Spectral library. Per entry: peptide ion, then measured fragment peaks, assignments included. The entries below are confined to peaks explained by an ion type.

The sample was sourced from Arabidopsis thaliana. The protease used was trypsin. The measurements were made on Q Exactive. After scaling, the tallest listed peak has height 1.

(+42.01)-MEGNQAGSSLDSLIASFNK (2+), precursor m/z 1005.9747
146.062;0.04 "a1"
147.112;0.04 "y1"
169.060;0.04 "int EG-H2O"
174.057;0.11 "b1"
187.070;0.02 "int EG"
243.107;0.06 "int NQ"
261.153;0.17 "y2"
283.101;0.14 "int EGN-H2O"
300.128;0.09 "int GNQ"
301.110;0.13 "int EGN"
303.099;0.15 "b2"
314.144;0.03 "int NQA"
360.120;0.10 "b3"
371.167;0.03 "int GNQA"
408.221;0.18 "y3"
474.161;0.11 "b4"
495.253;0.45 "y4"
548.275;0.04 "y5-H2O"
566.289;0.66 "y5"
584.210;0.07 "b5-H2O"
585.194;0.09 "b5-NH3"
602.219;0.48 "b5"
655.251;0.07 "b6-H2O"
656.230;0.13 "b6-NH3"
673.256;0.42 "b6"
679.373;0.24 "y6"
713.246;0.03 "b7-NH3"
730.278;0.05 "b7"
760.380;0.03 "y15-H2O++"
769.393;0.02 "y15++"
792.453;0.09 "y7"
817.304;0.04 "b8"
879.486;0.20 "y8"
994.514;0.25 "y9"
997.461;0.06 "precursor-NH3++"
1107.597;0.16 "y10"
1194.628;0.39 "y11"
1264.642;0.03 "y12-NH3"
1281.655;0.28 "y12"
1320.662;0.11 "y13-H2O"
1338.679;1.00 "y13"
1391.705;0.07 "y14-H2O"
1409.715;0.76 "y14"
1520.741;0.08 "y15-NH3"
1537.772;0.09 "y15"
How sure: secure

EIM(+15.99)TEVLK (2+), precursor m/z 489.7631
147.113;0.59 "y1"
213.086;0.08 "int TE-H2O"
215.138;0.68 "a2"
225.122;0.18 "b2-H2O"
231.097;0.14 "int TE"
243.133;0.13 "b2"
249.091;0.09 "int M(+15.99)T"
260.196;0.42 "y2"
326.172;0.12 "b3-CH4SO"
330.166;0.14 "int TEV"
359.265;0.30 "y3"
359.693;0.21 "y6-H2O++"
372.158;0.40 "b3-H2O"
425.237;0.11 "y7++"
473.208;0.13 "b4-H2O"
571.342;0.23 "y5-H2O"
589.354;1.00 "y5"
736.390;0.90 "y6"
How sure: secure

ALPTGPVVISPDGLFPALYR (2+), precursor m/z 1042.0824
157.133;0.03 "a2"
169.132;0.02 "int PV-CO"
171.112;0.05 "int GL"
175.118;0.06 "y1"
197.127;0.03 "int PV"
199.106;0.05 "int PT"
238.117;0.04 "int PTG-H2O"
254.147;0.05 "int GPV"
256.127;0.04 "int PTG"
282.178;0.02 "b3"
296.195;0.06 "int PVV"
338.181;0.03 "y2"
353.216;0.05 "int GPVV"
440.248;0.08 "b5"
452.249;0.13 "int PTGPV"
551.314;0.22 "int PTGPVV"
619.351;0.13 "y5"
636.370;0.05 "b7"
735.430;0.13 "b8"
766.418;0.07 "y6"
936.536;0.18 "y8"
941.517;0.09 "y18-NH3++"
950.013;1.00 "y18++"
1148.600;0.60 "y10"
1235.631;0.81 "y11"
1348.712;0.69 "y12"
1447.779;0.28 "y13"
1700.926;0.15 "y16"
How sure: secure

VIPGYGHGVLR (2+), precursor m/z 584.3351
155.081;0.03 "int PG"
175.119;0.04 "y1"
185.165;0.11 "a2"
318.144;0.02 "int PGY"
319.690;0.03 "y6++"
375.163;0.02 "int PGYG"
401.220;0.03 "y7++"
429.730;0.06 "y8++"
444.293;0.03 "y4"
478.258;1.00 "y9++"
581.346;0.02 "y5"
638.376;0.09 "y6"
801.440;0.04 "y7"
858.458;0.09 "y8"
955.507;0.34 "y9"
How sure: secure